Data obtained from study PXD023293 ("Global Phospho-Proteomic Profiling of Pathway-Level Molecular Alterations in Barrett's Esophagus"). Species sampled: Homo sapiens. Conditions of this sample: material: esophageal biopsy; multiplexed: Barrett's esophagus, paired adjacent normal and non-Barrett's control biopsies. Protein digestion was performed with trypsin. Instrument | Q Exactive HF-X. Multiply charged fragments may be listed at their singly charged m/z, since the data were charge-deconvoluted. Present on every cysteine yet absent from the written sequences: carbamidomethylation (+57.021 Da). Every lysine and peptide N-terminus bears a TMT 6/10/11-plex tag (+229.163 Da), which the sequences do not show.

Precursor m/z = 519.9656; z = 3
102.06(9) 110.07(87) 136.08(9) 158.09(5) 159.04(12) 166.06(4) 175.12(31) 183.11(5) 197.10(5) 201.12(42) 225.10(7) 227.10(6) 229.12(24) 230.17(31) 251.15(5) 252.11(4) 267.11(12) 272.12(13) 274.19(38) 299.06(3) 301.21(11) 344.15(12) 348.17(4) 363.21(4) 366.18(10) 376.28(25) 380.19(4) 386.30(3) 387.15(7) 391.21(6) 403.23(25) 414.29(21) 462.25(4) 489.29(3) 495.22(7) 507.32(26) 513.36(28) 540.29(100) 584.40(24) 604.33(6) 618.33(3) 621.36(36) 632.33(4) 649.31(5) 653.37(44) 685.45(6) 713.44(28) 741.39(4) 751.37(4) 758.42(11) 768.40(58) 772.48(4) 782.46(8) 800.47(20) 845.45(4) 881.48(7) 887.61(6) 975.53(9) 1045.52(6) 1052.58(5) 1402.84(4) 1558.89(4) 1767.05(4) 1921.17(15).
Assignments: 376.28 y1 +K | 507.32 y2 +M | 621.36 y3 +N | 758.42 y4 +H | 845.45 y5 +S | 301.21 b1 +A | 414.29 b2 +L | 513.36 b3 +V | 584.40 b4 +A | 713.44 b5 +E | 800.47 b6 +S | 604.33 y3-NH3 | 741.39 y4-NH3 | 782.46 b6-H2O | 386.30 a2 | 685.45 a5 | 772.48 a6 | 102.06 E immonium | 110.07 H immonium | 230.17 whole tag
Possible sequences:
#1 ALVAESHNMK - near certain, 99%
Modified residues: only the fixed ones
Elemental formula: C62[13C]8H118N16[15N]2O19S
Error: -0.0 ppm
Intensity explained: 40%
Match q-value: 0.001
Source protein: RNA polymerase-associated protein RTF1 homolog (RTF1, Q92541)
Residues: 578-587
Observed mass: 1556.875 Da
Stretches of unproven order: none